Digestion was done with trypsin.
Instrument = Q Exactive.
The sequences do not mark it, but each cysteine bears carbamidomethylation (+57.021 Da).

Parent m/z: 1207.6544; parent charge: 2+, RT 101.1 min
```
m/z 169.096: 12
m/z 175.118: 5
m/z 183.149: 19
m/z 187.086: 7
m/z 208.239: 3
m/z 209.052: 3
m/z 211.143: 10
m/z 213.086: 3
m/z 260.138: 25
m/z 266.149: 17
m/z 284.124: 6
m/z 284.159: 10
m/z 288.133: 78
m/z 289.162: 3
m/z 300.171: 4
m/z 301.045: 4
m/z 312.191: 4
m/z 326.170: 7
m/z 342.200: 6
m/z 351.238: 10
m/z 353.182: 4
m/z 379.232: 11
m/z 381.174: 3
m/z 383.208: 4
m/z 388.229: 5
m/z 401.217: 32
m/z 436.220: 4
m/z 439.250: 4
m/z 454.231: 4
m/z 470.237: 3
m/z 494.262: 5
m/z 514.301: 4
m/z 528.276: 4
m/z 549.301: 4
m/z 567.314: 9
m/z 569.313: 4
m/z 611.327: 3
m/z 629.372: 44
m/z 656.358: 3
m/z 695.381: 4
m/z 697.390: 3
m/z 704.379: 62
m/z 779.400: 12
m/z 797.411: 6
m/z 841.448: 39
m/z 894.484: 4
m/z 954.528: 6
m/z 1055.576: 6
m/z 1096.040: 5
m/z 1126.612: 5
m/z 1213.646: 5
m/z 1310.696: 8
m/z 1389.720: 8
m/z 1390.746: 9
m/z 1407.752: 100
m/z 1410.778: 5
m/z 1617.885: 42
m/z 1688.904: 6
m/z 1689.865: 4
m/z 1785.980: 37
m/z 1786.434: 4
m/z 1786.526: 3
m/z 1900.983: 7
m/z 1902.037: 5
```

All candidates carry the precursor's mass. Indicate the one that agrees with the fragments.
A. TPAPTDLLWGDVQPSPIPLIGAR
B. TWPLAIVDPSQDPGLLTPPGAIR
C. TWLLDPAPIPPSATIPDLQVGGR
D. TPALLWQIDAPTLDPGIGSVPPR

C fits best. How many b and y ions match? 1 for A, 4 for B, 20 for C and 2 for D.

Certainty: 99%
Peak annotations: 169.096 (internal-PA), 175.118 (y1), 183.149 (internal-PI-28), 211.143 (internal-PI), 213.086 (internal-DP), 260.138 (a2), 266.149 (internal-PAP), 284.124 (internal-DPA), 288.133 (b2), 289.162 (y3), 300.171 (internal-WL), 312.191 (internal-TIP), 326.170 (internal-LDP), 342.200 (internal-LLD), 353.182 (internal-PPSA), 379.232 (internal-PAPI), 381.174 (internal-DPAP), 383.208 (b3-18), 388.229 (y4), 401.217 (b3), 439.250 (internal-LLDP), 514.301 (b4), 528.276 (internal-WLLD), 567.314 (internal-PPSATI), 629.372 (y6), 695.381 (y14-18(2+)), 704.379 (y14(2+)), 779.400 (b7-18), 797.411 (b7), 841.448 (y8), 954.528 (y9), 1055.576 (y10), 1126.612 (y11), 1213.646 (y12), 1310.696 (y13), 1407.752 (y14), 1617.885 (y16), 1688.904 (y17), 1785.980 (y18), 1900.983 (y19)